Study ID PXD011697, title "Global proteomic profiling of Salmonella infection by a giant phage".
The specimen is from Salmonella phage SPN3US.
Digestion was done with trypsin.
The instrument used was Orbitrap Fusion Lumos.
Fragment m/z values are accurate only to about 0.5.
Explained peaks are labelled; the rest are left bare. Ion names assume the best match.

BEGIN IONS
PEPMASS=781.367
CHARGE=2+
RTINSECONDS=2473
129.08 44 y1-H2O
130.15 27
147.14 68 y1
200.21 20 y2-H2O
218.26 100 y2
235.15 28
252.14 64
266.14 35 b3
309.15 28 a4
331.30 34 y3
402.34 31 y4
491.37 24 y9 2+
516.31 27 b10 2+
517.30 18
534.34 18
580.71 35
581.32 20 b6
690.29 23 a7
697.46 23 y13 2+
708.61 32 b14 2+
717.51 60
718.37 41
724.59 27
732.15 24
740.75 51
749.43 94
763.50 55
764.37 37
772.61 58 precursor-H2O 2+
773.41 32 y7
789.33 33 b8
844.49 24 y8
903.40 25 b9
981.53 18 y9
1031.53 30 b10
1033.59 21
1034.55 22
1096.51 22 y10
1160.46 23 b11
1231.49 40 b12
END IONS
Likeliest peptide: (-18.01)-EGPAEDHANQEAIAK, 75%
Neutral mass: 1560.719 Da